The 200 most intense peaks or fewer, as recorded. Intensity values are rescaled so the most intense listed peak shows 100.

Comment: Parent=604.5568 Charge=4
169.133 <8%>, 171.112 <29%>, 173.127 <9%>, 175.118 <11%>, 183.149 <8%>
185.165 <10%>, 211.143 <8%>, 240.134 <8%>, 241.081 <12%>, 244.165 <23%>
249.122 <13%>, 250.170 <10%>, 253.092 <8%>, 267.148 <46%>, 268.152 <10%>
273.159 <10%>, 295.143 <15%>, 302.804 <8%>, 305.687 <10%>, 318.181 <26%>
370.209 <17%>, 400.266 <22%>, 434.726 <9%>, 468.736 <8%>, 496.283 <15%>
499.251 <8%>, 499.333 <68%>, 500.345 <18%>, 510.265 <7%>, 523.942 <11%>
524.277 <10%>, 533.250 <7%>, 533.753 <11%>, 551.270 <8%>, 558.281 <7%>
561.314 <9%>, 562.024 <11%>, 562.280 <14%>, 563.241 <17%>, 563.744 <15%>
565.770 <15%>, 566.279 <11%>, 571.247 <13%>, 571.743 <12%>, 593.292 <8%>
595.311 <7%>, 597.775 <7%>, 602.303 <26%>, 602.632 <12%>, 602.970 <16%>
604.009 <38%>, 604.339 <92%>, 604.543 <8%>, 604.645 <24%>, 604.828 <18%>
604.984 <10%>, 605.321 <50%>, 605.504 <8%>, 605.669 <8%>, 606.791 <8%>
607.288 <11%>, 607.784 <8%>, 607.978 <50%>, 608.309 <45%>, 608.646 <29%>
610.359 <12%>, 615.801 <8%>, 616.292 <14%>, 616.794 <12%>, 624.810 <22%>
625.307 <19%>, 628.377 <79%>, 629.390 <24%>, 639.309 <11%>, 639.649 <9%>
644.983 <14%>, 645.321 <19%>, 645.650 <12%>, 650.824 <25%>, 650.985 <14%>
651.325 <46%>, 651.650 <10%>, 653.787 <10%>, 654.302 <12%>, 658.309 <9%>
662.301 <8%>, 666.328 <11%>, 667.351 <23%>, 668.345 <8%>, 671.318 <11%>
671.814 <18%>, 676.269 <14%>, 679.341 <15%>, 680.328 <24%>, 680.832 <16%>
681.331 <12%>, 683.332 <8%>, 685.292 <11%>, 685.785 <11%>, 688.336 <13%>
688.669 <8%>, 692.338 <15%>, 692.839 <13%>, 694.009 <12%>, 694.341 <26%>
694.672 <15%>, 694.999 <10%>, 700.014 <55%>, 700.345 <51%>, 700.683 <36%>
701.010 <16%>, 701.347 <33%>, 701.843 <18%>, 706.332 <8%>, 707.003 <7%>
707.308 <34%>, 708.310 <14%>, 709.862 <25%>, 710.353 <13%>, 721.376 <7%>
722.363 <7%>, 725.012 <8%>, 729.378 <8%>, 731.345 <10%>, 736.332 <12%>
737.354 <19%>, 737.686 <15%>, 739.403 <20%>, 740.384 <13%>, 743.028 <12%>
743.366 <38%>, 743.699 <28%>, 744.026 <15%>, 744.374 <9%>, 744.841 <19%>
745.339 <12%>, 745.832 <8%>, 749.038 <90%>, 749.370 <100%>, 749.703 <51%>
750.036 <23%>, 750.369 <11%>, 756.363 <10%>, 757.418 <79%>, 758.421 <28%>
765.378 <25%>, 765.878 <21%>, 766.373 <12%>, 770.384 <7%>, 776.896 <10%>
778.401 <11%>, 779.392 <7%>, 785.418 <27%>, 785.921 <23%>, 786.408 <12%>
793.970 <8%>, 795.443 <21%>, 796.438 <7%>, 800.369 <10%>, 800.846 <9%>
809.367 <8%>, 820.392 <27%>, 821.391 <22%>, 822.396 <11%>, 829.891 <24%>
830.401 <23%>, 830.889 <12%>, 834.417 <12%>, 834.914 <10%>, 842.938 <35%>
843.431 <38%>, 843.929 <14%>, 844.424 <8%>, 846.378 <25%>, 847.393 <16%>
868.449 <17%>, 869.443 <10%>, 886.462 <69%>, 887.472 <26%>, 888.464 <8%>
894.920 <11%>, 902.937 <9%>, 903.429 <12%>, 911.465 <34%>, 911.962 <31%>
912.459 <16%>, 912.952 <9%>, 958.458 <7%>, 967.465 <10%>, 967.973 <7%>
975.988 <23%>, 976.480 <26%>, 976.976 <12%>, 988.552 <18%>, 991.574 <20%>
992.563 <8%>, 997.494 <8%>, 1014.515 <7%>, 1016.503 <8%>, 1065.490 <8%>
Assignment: GLFFEHDLRGQTQEEEVRPK
Est. probability: 99%
Close rivals: none
Formula: C106H163N31O34
Explained intensity: 43%
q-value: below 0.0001
Protein match: Protein CASC3 (Casc3, Q8K3W3)
Protein positions: 183-202
Precursor neutral mass: 2414.198 Da
Marked peaks:
| m/z | ion |
|---|---|
| 244.165 | y2 |
| 400.266 | y3 |
| 499.333 | y4 |
| 250.170 | y4^2 |
| 628.377 | y5 |
| 757.418 | y6 |
| 886.462 | y7 |
| 1014.515 | y8 |
| 785.418 | y13^2 |
| 842.938 | y14^2 |
| 911.465 | y15^2 |
| 607.978 | y15^3 |
| 975.988 | y16^2 |
| 650.985 | y16^3 |
| 700.014 | y17^3 |
| 749.038 | y18^3 |
| 171.112 | b2 |
| 318.181 | b3 |
| 731.345 | b6 |
| 846.378 | b7 |
| 558.281 | b9^2 |
| 650.824 | b11^2 |
| 765.378 | b13^2 |
| 829.891 | b14^2 |
| 305.687 | y5-18^2 |
| 739.403 | y6-18 |
| 370.209 | y6-18^2 |
| 868.449 | y7-18 |
| 434.726 | y7-18^2 |
| 997.494 | y8-17 |
| 499.251 | y8-17^2 |
| 834.417 | y14-17^2 |
| 967.465 | y16-17^2 |
| 692.338 | b12-18^2 |
| 253.092 | int(HD) |
| 267.148 | int(FF-28) |
| 295.143 | int(FF) |
| 268.152 | int(FF-28) M+1 |
| 608.309 | y15^3 M+1 |
| 608.646 | y15^3 M+2 |
| 692.839 | b12-18^2 M+1 |
| 700.345 | y17^3 M+1 |
| 700.683 | y17^3 M+2 |
| 749.370 | y18^3 M+1 |
| 749.703 | y18^3 M+2 |
| 750.036 | y18^3 M+3 |
| 758.421 | y6 M+1 |
| 765.878 | b13^2 M+1 |
| 766.373 | b13^2 M+2 |
| 785.921 | y13^2 M+1 |
| 834.914 | y14-17^2 M+1 |
| 887.472 | y7 M+1 |
| 911.962 | y15^2 M+1 |
| 912.459 | y15^2 M+2 |
| 967.973 | y16-17^2 M+1 |

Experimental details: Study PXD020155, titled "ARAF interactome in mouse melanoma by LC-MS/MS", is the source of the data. In terms of species, the sample is from Mus musculus. Conditions of this sample: strain: NRAS-mutated mouse melanoma cells; material: cultured melanoma cells; medium: HAM F-12 with 10% fetal bovine serum; extract: anti-ARAF immunoprecipitation, on-bead tryptic digest. The digestion used trypsin. Spectra were acquired by HCD fragmentation; the instrument was Q Exactive HF-X.